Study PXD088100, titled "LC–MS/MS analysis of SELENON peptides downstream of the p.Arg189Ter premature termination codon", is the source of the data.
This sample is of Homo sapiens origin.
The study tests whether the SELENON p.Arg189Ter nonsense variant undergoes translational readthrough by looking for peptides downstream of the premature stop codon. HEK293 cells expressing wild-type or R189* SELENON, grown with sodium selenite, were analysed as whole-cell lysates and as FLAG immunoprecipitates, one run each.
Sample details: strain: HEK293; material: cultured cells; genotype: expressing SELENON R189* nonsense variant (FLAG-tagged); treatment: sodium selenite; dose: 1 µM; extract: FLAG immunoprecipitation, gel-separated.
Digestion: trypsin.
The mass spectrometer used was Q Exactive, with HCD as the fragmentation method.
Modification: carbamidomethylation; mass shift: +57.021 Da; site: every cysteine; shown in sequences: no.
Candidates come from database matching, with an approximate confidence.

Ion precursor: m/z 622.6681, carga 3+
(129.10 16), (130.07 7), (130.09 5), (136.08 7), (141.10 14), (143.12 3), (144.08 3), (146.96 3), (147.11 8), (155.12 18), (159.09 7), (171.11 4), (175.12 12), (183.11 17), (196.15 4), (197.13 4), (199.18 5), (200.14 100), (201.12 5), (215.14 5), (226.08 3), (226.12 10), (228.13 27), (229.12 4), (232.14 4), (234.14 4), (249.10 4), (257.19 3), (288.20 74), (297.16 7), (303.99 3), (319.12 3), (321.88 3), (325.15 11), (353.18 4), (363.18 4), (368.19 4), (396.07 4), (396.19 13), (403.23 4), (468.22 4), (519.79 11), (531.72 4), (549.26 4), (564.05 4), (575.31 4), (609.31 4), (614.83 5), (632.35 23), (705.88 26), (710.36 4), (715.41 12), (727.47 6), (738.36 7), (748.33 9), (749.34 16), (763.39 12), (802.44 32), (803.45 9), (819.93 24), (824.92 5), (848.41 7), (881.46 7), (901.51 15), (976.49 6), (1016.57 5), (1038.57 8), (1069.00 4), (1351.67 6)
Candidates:
* NILDFPQHVSPSKDIR - 0.99
Modifications: none
Chemical formula: C83H132N24O25
Matched intensity: 56%
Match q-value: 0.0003
Order not shown by the fragments: N1-I2, P6-Q7, P11-K13
Peak assignments:
175.12 → y1
200.14 → a2
201.12 → LD-CO internal
226.12 → PQ internal
228.13 → b2
229.12 → LD internal
288.20 → y2
363.18 → PQH internal
403.23 → y3
519.79 → y9^2
575.31 → y10-NH3^2
632.35 → y11^2
705.88 → y12^2
715.41 → y6
763.39 → y13^2
802.44 → y7
819.93 → y14^2
901.51 → y8
1038.57 → y9